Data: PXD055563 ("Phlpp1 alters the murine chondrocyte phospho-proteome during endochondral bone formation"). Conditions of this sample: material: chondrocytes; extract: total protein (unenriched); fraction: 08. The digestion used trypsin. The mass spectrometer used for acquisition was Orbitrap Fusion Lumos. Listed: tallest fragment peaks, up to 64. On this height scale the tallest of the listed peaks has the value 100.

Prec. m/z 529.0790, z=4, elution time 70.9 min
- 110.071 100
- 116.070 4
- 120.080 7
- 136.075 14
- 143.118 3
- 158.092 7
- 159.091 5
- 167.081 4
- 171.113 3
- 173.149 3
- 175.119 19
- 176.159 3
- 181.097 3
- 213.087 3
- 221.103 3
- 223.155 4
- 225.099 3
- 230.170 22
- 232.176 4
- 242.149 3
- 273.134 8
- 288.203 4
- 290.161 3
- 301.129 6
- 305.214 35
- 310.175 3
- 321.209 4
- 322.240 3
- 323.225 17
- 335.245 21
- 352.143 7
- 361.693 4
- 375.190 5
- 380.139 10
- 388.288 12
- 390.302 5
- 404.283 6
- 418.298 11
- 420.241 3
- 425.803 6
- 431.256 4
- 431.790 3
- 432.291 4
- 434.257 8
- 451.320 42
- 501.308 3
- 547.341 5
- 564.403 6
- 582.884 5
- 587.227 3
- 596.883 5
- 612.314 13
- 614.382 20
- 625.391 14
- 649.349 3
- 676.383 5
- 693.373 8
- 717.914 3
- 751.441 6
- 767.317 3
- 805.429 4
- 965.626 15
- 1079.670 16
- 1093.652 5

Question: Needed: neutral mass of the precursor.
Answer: The m/z less the proton mass (1.00728), all multiplied by 4, is 2112.287 Da.

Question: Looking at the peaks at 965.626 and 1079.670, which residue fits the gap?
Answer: That is a gap of 114.044, so it matches asparagine (N) (residue mass 114.043).

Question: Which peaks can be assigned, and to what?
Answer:
- 451.32: y1
- 614.38: y2
- 751.44: y3
- 418.30: b1
- 425.80: b2++
- 965.63: b3
- 1079.67: b4
- 596.88: b5++
- 625.39: b6++
- 390.30: a1
- 143.12: int. LG-CO
- 171.11: int. LG
- 273.13: int. HY-CO
- 301.13: int. HY
- 110.07: imm(H)
- 136.08: imm(Y)
- 305.21: intact tag

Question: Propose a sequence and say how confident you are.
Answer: [TMTpro]-LK[TMTpro]DNLGIHYK[TMTpro]
Match confidence: 99%